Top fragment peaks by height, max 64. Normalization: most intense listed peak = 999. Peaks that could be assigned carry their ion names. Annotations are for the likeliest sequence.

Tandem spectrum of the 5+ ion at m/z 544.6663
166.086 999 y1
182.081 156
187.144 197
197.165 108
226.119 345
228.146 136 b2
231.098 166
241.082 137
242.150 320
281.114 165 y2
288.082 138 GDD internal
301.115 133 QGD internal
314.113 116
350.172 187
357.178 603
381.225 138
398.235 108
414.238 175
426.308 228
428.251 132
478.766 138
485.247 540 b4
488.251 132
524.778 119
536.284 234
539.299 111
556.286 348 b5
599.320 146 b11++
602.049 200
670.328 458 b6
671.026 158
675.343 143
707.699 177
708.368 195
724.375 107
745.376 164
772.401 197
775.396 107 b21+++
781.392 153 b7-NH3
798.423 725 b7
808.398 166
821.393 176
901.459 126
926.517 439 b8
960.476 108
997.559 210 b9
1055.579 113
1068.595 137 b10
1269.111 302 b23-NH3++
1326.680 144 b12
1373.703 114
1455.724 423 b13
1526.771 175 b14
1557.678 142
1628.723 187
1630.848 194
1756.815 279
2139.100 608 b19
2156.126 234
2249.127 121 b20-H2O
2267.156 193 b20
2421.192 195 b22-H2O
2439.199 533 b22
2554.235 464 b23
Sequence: RAQEANKKAAEEEAKRQAEQGDDF
Match confidence: near certain
Formula: C111H179N37O43
Theoretical neutral mass: 2718.2957 Da
Precursor mass error: -0.2 ppm
Share of listed intensity explained: 53%
Backbone bonds with an ion: 17 of 23
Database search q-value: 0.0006
Protein match: STI1 domain-containing protein (hip-1, G5EE04)
Position in protein: 257-280
Neutral mass: 2718.295 Da
Order taken from the database: R1-A2, Q3-E4, K15-E19

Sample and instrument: The origin of the sample is Caenorhabditis elegans. Sample details: strain: syp-4::ha(ie29); gfp::cosa-1(meIs8); genotype: HA-tagged SYP-4, GFP-tagged COSA-1; material: meiotic nuclei from germline; time: young adult (48 hours after L1); medium: peptone-enriched nematode growth medium with E. coli OP50; treatment: bait: anti-HA antibody (SYP-4::HA); extract: anti-HA immunoprecipitation, in-gel digestion. Protease: chymotrypsin.